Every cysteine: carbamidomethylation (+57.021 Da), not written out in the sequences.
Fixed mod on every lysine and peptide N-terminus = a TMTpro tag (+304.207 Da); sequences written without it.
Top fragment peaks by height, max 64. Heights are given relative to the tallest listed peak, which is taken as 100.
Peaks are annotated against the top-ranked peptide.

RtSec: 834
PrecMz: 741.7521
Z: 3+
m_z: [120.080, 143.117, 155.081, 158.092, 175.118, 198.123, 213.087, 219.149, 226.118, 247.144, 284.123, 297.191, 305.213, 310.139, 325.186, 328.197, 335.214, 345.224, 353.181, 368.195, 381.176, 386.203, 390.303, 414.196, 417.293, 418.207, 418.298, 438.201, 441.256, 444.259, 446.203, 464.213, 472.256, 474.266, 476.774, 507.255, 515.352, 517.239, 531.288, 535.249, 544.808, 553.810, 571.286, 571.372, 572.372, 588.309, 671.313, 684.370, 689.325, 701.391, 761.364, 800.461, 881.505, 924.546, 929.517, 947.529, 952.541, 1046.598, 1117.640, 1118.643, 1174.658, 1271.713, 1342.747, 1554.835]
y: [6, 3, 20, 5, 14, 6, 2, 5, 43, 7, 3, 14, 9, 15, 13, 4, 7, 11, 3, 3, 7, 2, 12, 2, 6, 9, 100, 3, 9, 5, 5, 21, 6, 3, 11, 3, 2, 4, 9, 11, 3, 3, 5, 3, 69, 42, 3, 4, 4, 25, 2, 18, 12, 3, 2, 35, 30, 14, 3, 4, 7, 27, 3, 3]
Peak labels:
  175.118 y1 +R
  345.224 y3 +GL
  474.266 y4 +E
  531.288 y5 +G
  588.309 y6 +G
  701.391 y7 +L
  800.461 y8 +V
  947.529 y9 +F
  1046.598 y10 +V
  1117.640 y11 +A
  1174.658 y12 +G
  1271.713 y13 +P
  1342.747 y14 +A
  1554.835 y16 +PD
  418.298 b1 +L
  515.352 b2 +P
  572.372 b3 +G
  881.505 b6 +PPD
  952.541 b7 +A
  158.092 y1-NH3
  328.197 y3-NH3
  571.286 y6-NH3
  684.370 y7-NH3
  929.517 y9-H2O
  390.303 a1
  924.546 a7
  155.081 PG internal
  213.087 PD internal
  219.149 VF-CO internal
  226.118 APG internal
  247.144 VF internal
  284.123 PDA internal
  310.139 PPD internal
  325.186 PGAV internal
  381.176 PPDA internal
  438.201 PDAPG internal
  464.213 PGPPD internal
  472.256 PGAVF internal
  535.249 PGPPDA internal
  120.080 imm. F
  305.213 whole tag
  1118.643 y11 isotope
Proposed peptides:
* LPGPPDAPGAVFVLGGEGLR (near certain)
Modified residues: only the fixed ones
Formula: C96[13C]7H164N24[15N]2O28
Monoisotopic mass: 2222.2384 Da
Bonds covered: 17 of 19
From protein: Chronophin (PDXP, Q96GD0)
Position in protein: 100-119
Species: Homo sapiens

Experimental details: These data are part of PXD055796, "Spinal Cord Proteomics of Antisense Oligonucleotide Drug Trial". The sample was prepared from Homo sapiens. Conditions of this sample: run type: fraction series; material: spinal cord tissue; extract: high-pH reversed-phase peptide fraction; fraction: 05. The peptides result from digestion with trypsin. The instrument was Orbitrap Astral, and the fragmentation method was HCD.